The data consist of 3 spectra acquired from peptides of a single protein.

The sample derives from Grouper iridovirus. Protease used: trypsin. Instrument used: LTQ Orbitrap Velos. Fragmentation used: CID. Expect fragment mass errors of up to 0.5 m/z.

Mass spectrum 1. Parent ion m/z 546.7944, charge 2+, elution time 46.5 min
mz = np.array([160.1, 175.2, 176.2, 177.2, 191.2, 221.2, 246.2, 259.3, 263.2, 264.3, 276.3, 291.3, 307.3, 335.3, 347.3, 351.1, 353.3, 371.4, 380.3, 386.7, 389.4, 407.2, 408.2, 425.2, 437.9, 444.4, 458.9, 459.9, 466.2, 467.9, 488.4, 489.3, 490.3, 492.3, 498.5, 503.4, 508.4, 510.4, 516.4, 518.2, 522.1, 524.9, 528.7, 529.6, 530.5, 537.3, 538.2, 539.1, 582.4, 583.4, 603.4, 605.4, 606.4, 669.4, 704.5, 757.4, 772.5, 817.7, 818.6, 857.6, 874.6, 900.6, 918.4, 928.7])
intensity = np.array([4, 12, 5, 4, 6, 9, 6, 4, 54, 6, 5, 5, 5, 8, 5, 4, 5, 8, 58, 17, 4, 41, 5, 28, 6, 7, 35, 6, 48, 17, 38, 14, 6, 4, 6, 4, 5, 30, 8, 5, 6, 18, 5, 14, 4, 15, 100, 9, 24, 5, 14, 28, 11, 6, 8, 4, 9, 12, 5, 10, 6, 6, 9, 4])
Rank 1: FADRDVITR, probability 0.99
Assigned peaks:
538.2 prec-18^2
380.3 y6^2
488.4 y4
605.4 b5
603.4 y5
489.3 y4+i
817.7 b7
175.2 y1
606.4 b5+i
918.4 b8
704.5 b6
900.6 b8-18
191.2 a2
874.6 y7
276.3 y2
818.6 b7+i
389.4 y3
259.3 y2-17

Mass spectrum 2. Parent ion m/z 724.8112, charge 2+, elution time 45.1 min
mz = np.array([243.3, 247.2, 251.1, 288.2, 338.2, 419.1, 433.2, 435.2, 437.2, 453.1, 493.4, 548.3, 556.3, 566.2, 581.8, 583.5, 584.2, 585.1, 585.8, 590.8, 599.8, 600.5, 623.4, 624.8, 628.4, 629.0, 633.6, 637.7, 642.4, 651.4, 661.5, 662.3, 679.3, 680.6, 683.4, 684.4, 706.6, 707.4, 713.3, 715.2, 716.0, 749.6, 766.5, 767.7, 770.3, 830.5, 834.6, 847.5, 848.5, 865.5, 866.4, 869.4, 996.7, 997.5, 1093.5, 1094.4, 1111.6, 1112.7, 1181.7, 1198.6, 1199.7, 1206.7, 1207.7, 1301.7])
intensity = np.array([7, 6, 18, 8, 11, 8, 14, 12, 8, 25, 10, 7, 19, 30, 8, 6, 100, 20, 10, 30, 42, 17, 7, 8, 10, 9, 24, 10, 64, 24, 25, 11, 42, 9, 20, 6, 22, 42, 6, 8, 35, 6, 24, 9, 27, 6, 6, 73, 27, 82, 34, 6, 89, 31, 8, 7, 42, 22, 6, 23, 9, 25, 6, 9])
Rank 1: NQIHSVSVMDSCE, probability 0.99
Assigned peaks:
584.2 y5
996.7 b9
865.5 b8
847.5 b8-18
1111.6 b10
679.3 b6
599.8 b11^2
716.0 prec-18^2
866.4 b8+i
997.5 b9+i
566.2 y5-18
770.3 y7
453.1 y4
766.5 b7
651.4 a6 or b12^2
1198.6 b11
1112.7 b10+i
585.1 y5+i
683.4 y6
556.3 b10^2
251.1 y2
435.2 y4-18
338.2 b3-18 or y3
493.4 b4
767.7 b7+i
1199.7 b11+i
1301.7 b12
1093.5 y10
243.3 b2
684.4 y6+i
869.4 y8

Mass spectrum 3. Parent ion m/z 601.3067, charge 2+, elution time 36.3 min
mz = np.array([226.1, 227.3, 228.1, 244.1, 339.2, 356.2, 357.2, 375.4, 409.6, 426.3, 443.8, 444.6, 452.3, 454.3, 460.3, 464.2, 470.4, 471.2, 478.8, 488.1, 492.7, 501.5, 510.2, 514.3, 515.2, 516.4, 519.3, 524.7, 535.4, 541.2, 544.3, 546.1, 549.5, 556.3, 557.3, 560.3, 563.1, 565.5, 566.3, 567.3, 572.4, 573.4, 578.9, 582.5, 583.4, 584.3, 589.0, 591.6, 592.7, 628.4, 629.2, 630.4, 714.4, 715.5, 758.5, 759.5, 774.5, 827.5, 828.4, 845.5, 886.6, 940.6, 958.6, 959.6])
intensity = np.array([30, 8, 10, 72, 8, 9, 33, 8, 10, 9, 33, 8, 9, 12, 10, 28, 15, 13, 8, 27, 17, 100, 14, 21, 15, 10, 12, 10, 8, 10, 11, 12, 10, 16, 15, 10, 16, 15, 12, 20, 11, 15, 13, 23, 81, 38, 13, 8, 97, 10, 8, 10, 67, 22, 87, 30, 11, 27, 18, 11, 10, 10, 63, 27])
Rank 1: SSSLILHC[Carbamidomethyl]ER, probability 0.98
Assigned peaks:
592.7 prec-18^2
583.4 b6-18
244.1 b3-18
714.4 y5
584.3 b6-18+i
357.2 b4-18
464.2 y3
827.5 y6
715.5 y5+i
514.3 y8^2 or b9^2
828.4 y6+i
470.4 b5-18
940.6 y7
375.4 b4

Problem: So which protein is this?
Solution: Sema domain-containing protein (GIV87, Q5GAC9).

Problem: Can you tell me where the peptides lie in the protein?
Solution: FADRDVITR (29-37), SSSLILHCER (501-510), NQIHSVSVMDSCE (562-574).

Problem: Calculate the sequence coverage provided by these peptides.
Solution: The covered part amounts to 32 of 574 residues (6%).